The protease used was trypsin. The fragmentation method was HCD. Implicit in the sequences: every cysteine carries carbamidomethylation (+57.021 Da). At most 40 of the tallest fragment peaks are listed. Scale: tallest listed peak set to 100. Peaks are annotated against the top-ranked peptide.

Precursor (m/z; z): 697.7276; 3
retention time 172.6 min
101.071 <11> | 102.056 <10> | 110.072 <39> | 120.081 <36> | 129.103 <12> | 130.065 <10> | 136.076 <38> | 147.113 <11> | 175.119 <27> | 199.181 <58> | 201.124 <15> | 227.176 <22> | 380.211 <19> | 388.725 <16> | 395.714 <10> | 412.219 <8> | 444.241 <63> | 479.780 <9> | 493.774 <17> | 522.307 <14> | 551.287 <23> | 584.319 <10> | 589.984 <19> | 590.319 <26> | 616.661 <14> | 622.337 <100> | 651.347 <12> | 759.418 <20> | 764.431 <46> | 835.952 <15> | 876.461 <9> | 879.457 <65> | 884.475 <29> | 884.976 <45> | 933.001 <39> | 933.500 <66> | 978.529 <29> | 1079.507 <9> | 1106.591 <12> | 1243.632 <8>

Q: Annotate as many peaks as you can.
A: y1 +R 175.119, y4 +YLA 522.307, y5 +E 651.347, y6 +L 764.431, y7 +N(deam) 879.457, y8 +V 978.529, y9 +Q 1106.591, y15²⁺ 835.952, y16²⁺ +P 884.475, y16³⁺ 589.984, y17²⁺ +P 933.001, y17³⁺ 622.337, b2 +II 227.176, a2 199.181, PGSGI internal 412.219, Q immonium 101.071, E immonium 102.056, H immonium 110.072, Y immonium 136.076, y16³⁺ 13C 590.319, y16²⁺ 13C 884.976, y17²⁺ 13C 933.500

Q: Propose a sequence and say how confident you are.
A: IIPPGSGIIHQVN(deam)LEYLAR
Confidence: 99%
Close rivals: none